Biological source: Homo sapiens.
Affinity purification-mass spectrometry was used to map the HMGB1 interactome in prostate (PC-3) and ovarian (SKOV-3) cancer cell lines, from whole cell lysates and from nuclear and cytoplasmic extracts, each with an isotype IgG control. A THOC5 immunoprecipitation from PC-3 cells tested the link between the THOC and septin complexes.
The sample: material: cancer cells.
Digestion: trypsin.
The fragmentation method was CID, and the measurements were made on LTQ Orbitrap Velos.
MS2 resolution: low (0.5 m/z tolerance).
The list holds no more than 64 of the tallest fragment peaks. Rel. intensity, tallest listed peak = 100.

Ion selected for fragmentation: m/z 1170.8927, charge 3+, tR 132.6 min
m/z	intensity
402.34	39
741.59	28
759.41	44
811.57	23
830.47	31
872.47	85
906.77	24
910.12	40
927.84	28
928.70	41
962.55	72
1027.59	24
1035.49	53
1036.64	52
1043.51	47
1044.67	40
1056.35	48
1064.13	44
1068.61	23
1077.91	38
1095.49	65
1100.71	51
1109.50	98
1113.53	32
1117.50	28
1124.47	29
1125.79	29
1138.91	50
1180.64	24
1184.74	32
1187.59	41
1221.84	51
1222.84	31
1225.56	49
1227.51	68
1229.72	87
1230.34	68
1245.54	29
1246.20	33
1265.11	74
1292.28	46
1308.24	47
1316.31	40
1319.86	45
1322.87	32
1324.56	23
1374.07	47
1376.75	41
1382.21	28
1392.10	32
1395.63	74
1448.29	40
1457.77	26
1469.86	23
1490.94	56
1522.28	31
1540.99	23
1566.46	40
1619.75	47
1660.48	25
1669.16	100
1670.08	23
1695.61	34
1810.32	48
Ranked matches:
- TPEVTCVVVDVSQDDPEVQ[+0.9840]FTWYINNEQVR: 75%
- TPEVTCVVVDVSQDDPEVQFTWYINNEQVR picked at isotope +1: 10%
A deamidated peptide is hard to tell from a heavier isotope of the unmodified one.
Precursor neutral mass: 3509.656 Da
Assignments, taking the likeliest candidate: 402.34 [y3 +QVR], 759.41 [y6 +NNE], 872.47 [y7 +I], 1035.49 [y8 +Y], 1469.86 [y11 +FTW], 962.55 [y15^2], 1077.91 [y17^2 +DD], 1292.28 [y21^2], 1043.51 [b10], 1095.49 [b20^2], 1376.75 [b24^2], 1490.94 [b26^2 +NN], 1669.16 [b29^2 +EQV], 1068.61 [y17-18^2], 1382.21 [y23-18^2], 1229.72 [b12 or b22-18^2], 1044.67 [b10 M+1]